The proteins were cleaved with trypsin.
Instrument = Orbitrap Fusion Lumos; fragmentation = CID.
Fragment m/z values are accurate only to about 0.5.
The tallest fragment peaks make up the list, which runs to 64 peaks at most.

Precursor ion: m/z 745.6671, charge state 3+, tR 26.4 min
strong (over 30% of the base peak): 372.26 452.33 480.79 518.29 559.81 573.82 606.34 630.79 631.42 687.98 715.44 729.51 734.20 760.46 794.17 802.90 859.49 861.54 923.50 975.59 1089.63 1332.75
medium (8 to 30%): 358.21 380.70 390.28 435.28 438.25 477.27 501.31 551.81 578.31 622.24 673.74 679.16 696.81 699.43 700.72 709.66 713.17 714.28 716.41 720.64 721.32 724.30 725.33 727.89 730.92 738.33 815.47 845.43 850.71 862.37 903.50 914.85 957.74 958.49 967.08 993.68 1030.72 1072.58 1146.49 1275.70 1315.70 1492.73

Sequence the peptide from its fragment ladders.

Precursor (3+) at m/z 745.6671: neutral mass 2233.979 Da.

y-ion ladder, read starting at the C-terminus, from H2O plus a proton (19.018):
y? 390.28: +371.26 = a gap, not read here
y? 518.29: +128.01 = Q
y? 631.42: +113.13 = L/I
y? 760.46: +129.04 = E
y? 861.54: +101.08 = T
y? 975.59: +114.05 = N
y? 1089.63: +114.04 = N
y? 1275.70: +186.07 = W
y? 1332.75: +57.05 = G
y? 1492.73: +159.98 = C(+57.02)
Mass difference, last y ion to MH+: 742.26 = maybe K(+229.16) + R, after taking off the terminal +229.16; order not shown

b-ion ladder, read starting at the N-terminus, from a single proton (1.007):
b2 477.27: +476.26 = maybe C(+57.02) + S, after taking off the terminal +229.16; order not shown
b3 606.34: +129.07 = E
b5 903.50: +297.16 = maybe C(+57.02) + H; order not shown
b7 1146.49: +242.99 = maybe D + Q, or E + N, or G + W, or R + S; order not shown

Given the precursor mass, the b ion at 606.34 and the y ion at 1492.73 break bonds that are 136.92 apart: H

Together the steps give [476.26]EHC[Carbamidomethyl]GWNNTELQ[371.26], with each open stretch written as its mass. Mass does not tell L from I, so L stands for either.

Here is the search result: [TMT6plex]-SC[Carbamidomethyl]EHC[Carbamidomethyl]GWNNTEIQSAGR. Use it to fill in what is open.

[TMT6plex]-SC[Carbamidomethyl] accounts for the 476.26 gap (calc. 476.226).
SAGR accounts for the 371.26 gap (calc. 371.192).
Its calculated mass is 2233.980 Da, and the precursor gives 2233.979.

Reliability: secure, 99%
Ions assigned: 390.28: y4 | 518.29: y5 | 631.42: y6 | 760.46: y7 | 861.54: y8 | 975.59: y9 | 1089.63: y10 | 1275.70: y11 | 1332.75: y12 | 1492.73: y13 | 815.47: y14++ | 477.27: b2 | 606.34: b3 | 903.50: b5 | 452.33: b5++ | 480.79: b6++ | 1146.49: b7 | 573.82: b7++ | 630.79: b8++ | 687.98: b9++ | 738.33: b10++ | 802.90: b11++ | 859.49: b12++ | 923.50: b13++ | 967.08: b14++ | 501.31: y5-NH3 | 1072.58: y10-NH3 | 1315.70: y12-NH3 | 725.33: b4-H2O | 729.51: b10-H2O++ | 993.68: b15-H2O++ | 578.31: a3 | 715.44: a4 | 372.26: b4++ or y4-H2O | 862.37: y8 iso1